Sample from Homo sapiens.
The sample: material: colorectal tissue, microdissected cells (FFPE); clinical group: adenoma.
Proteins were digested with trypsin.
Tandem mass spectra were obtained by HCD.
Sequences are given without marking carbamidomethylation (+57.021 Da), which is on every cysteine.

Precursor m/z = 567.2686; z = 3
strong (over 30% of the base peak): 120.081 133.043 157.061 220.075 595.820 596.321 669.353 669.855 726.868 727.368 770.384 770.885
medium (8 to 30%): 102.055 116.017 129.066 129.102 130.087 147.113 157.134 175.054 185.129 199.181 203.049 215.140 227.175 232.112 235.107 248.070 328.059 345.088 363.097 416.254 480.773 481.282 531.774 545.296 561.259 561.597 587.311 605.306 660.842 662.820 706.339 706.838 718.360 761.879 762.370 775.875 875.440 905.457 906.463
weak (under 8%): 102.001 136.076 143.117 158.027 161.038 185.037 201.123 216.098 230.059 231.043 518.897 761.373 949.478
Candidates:
  CSDFTEEICRRVK 0.99
Elemental formula: C69H114N22O24S2
Intensity explained: 70%
Protein match: Isocitrate dehydrogenase [NAD] subunit alpha, mitochondrial (IDH3A, P50213)
Taxon: Homo sapiens
Measured neutral mass: 1698.784 Da
Order not fixed by the main ion series: I8-V12
Annotation: 102.055 = immonium E | 120.081 = immonium F | 129.102 = y1-H2O | 130.087 = y1-NH3 | 133.043 = a1 | 147.113 = y1 | 220.075 = a2 | 230.059 = b2-H2O | 248.070 = b2 | 345.088 = b3-H2O | 363.097 = b3 | 416.254 = y6 2+ | 480.773 = y7 2+ | 545.296 = y8 2+ | 561.597 = prec-NH3 3+ | 587.311 = y9-NH3 2+ | 595.820 = y9 2+ | 596.321 = y9 2+ isotope | 660.842 = y10-NH3 2+ | 669.353 = y10 2+ | 669.855 = y10 2+ isotope | 718.360 = y11-NH3 2+ | 726.868 = y11 2+ | 727.368 = y11 2+ isotope | 761.373 = y12-H2O 2+ | 761.879 = y12-H2O 2+ isotope | 770.384 = y12 2+ | 770.885 = y12 2+ isotope